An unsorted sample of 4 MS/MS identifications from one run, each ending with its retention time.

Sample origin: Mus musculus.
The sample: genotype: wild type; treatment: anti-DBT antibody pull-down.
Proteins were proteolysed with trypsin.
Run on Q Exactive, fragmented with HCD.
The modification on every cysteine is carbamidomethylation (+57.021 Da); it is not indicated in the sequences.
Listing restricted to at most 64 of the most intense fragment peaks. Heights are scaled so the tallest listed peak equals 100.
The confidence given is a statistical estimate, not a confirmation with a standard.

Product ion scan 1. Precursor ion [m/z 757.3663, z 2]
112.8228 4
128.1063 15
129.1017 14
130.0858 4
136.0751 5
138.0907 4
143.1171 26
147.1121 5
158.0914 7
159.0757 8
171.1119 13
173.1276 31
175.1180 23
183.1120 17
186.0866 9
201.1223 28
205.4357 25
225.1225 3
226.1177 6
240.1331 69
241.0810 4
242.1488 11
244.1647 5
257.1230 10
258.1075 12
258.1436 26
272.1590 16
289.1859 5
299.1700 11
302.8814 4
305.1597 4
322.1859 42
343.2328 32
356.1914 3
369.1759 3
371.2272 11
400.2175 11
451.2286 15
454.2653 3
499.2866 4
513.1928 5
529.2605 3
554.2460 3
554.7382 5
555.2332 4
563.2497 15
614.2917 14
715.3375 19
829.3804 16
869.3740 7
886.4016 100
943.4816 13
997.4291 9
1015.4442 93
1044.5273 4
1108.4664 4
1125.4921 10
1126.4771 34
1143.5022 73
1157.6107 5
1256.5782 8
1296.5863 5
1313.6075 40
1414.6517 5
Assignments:
175.1180  y1 +R
322.1859  y2 +F
451.2286  y3 +E
614.2917  y4 +Y
715.3375  y5 +T
829.3804  y6 +N
886.4016  y7 +G
1015.4442  y8 +E
1143.5022  y9 +Q
1256.5782  y10 +L
1313.6075  y11 +G
1414.6517  y12 +T
201.1223  b2 +VT
258.1436  b3 +G
371.2272  b4 +L
499.2866  b5 +Q
158.0914  y1-NH3
305.1597  y2-NH3
869.3740  y7-NH3
997.4291  y8-H2O
1125.4921  y9-H2O
1126.4771  y9-NH3
563.2497  y9-H2O++
1296.5863  y11-NH3
183.1120  b2-H2O
240.1331  b3-H2O
173.1276  a2
343.2328  a4
143.1171  internal GL-CO
159.0757  internal TG
171.1119  internal GL
242.1488  internal LQ
258.1075  internal QE
272.1590  internal TGL
299.1700  internal GLQ
400.2175  internal TGLQ
136.0751  immonium Y
Candidate sequences:
1. VTGLQEGNTYEFR	99%
Further peaks fit a co-eluting peptide: NAAVLTPSENVEIR (2+, m/z 756.90): b2 186.0866, b3 257.1230, b4 356.1914, y8 943.4816, y9 1044.5273, y10 1157.6107
Elution time: 19.8 minutes

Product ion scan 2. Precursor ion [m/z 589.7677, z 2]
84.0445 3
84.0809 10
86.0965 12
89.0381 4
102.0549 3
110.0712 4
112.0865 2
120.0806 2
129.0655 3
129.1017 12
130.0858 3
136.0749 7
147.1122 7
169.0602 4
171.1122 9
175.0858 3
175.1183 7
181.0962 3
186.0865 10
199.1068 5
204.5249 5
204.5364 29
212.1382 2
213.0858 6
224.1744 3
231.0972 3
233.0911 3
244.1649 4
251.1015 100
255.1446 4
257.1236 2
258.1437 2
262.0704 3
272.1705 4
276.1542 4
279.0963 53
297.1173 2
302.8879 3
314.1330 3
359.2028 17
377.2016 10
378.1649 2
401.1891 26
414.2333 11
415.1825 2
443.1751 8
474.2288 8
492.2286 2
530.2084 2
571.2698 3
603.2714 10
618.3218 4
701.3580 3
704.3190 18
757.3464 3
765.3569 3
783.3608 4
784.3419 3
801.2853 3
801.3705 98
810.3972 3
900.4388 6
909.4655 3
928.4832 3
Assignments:
175.1183  y1 +R
272.1705  y2 +P
359.2028  y3 +S
474.2288  y4 +D
603.2714  y5 +E
704.3190  y6 +T
801.3705  y7 +P
401.1891  y7++
900.4388  y8 +V
279.0963  b2 +DY
378.1649  b3 +V
255.1446  y2-NH3
783.3608  y7-H2O
784.3419  y7-NH3
251.1015  a2
171.1122  internal PT-CO
181.0962  internal PT-H2O
199.1068  internal PT
213.0858  internal TE-H2O
231.0972  internal TE
443.1751  internal PTED
530.2084  internal PTEDS
84.0445  immonium E-H2O
102.0549  immonium E
112.0865  immonium R-NH3
136.0749  immonium Y
Candidate sequences:
1. DYVPTEDSPR	99%
Elution time: 12.6 minutes

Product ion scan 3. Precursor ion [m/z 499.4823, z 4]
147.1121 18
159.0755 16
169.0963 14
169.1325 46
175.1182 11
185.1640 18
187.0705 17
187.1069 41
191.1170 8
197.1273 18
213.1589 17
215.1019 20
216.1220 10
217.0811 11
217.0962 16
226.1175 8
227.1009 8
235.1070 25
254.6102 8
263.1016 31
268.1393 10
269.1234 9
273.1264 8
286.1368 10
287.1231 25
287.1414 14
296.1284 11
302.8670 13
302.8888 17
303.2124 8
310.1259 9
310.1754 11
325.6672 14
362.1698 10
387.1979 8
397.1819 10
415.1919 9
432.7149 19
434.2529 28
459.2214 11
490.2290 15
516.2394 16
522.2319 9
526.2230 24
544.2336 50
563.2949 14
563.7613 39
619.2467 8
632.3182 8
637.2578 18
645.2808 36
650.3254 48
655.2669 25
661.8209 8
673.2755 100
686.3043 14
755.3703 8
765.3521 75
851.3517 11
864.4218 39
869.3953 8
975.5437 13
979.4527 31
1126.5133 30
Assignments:
147.1121  y1 +K
303.2124  y2 +R
434.2529  y3 +M
563.2949  y4 +E
650.3254  y5 +S
325.6672  y5++
765.3521  y6 +D
864.4218  y7 +V
432.7149  y7++
979.4527  y8 +D
490.2290  y8++
1126.5133  y9 +F
563.7613  y9++
661.8209  y11++ +PV
415.1919  b3 +ERE
544.2336  b4 +E
673.2755  b5 +E
869.3953  b7 +PV
632.3182  y5-H2O
268.1393  b2-H2O
269.1234  b2-NH3
397.1819  b3-H2O
526.2230  b4-H2O
655.2669  b5-H2O
387.1979  a3
516.2394  a4
645.2808  a5
169.1325  internal PV-CO
187.1069  internal DV-CO
197.1273  internal PV
215.1019  internal DV
217.0811  internal SE
227.1009  internal EP
235.1070  internal FD-CO
263.1016  internal FD
362.1698  internal VFD
459.2214  internal PVFD
Candidate sequences:
1. EREEEPVFDVDSEMRK	99%
Elution time: 19.1 minutes

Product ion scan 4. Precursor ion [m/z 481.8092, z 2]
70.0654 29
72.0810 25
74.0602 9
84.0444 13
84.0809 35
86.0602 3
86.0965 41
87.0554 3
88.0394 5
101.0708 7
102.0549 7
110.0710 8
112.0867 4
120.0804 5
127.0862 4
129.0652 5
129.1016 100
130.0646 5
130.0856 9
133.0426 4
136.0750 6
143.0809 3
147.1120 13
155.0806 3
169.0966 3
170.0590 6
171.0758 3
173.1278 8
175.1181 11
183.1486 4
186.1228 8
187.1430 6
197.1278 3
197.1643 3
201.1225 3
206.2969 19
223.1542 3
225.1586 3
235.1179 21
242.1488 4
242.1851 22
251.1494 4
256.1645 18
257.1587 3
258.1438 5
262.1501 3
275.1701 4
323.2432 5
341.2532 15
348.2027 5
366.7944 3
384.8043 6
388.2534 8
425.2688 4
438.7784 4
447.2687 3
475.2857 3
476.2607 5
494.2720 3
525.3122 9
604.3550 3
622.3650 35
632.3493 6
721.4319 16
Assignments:
147.1120  y1 +K
275.1701  y2 +Q
388.2534  y3 +L
525.3122  y4 +H
622.3650  y5 +P
721.4319  y6 +V
425.2688  y7++ +K
242.1851  b2 +LK
341.2532  b3 +V
129.1016  y1-H2O
130.0856  y1-NH3
257.1587  y2-H2O
258.1438  y2-NH3
225.1586  b2-NH3
323.2432  b3-H2O
348.2027  internal PHL
447.2687  internal VPHL
476.2607  internal PHLQ
70.0654  immonium P
72.0810  immonium V
84.0444  immonium Q-NH3
84.0809  immonium K-NH3
86.0965  immonium L/I
101.0708  immonium Q
110.0710  immonium H
Candidate sequences:
1. LKVPHLQK	99%
Elution time: 11.8 minutes